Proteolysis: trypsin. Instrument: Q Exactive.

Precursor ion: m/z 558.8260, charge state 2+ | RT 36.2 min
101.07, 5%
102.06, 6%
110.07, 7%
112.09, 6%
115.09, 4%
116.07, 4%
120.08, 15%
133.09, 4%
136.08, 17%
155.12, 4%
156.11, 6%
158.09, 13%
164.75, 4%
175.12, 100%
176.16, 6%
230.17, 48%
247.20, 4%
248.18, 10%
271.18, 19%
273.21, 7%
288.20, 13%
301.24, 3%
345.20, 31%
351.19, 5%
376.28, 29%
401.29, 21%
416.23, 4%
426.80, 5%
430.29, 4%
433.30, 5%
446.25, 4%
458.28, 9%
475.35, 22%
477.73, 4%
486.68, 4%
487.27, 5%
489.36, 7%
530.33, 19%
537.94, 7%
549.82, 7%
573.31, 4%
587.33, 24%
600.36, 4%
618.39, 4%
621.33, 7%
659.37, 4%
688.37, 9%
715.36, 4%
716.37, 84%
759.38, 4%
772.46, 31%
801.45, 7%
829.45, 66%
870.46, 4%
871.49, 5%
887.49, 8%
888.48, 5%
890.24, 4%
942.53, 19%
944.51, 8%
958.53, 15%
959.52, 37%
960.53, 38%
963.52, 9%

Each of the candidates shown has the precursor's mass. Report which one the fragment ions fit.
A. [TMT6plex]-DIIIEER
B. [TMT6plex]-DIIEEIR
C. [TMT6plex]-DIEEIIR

Answer: C
Matched b and y ions: 6 for A, 8 for B and 12 for C.

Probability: 99%
Peaks accounted for:
* 102.06 = E immonium
* 112.09 = R-NH3 immonium
* 158.09 = y1-NH3
* 175.12 = y1
* 230.17 = cleaved tag
* 271.18 = y2-NH3
* 288.20 = y2
* 345.20 = b1
* 401.29 = y3
* 430.29 = a2
* 458.28 = b2
* 530.33 = y4
* 549.82 = precursor-H2O²⁺
* 587.33 = b3
* 659.37 = y5
* 688.37 = a4
* 716.37 = b4
* 772.46 = y6
* 829.45 = b5
* 942.53 = b6